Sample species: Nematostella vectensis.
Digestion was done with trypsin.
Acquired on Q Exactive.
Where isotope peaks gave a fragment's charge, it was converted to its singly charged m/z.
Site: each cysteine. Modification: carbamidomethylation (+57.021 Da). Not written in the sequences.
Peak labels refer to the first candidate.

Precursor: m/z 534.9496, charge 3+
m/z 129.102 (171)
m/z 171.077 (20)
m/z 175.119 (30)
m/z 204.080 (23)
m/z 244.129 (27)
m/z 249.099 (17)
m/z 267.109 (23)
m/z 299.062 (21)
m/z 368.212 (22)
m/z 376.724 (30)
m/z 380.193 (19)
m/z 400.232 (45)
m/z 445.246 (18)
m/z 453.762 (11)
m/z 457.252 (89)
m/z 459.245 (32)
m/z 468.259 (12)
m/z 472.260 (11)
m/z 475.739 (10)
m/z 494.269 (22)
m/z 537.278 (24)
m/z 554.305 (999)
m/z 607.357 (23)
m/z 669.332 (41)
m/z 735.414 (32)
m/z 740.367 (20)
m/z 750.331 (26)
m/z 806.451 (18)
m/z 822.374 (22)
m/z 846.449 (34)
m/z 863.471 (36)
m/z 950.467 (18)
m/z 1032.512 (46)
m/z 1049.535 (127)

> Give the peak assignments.
175.12: y1
249.10: int. EH-H2O
267.11: int. EH
368.21: b6^2+
380.19: int. EHL
400.23: y3
457.25: y4
459.25: b8-NH3^2+
494.27: b4
537.28: y5-NH3
554.31: y5
607.36: b5
669.33: y6
735.41: b6
740.37: y7
846.45: b7-NH3
863.47: b7
1032.51: b9-NH3
1049.54: b9

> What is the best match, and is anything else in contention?
VKEHLQQADPGPQR
Probability: 0.98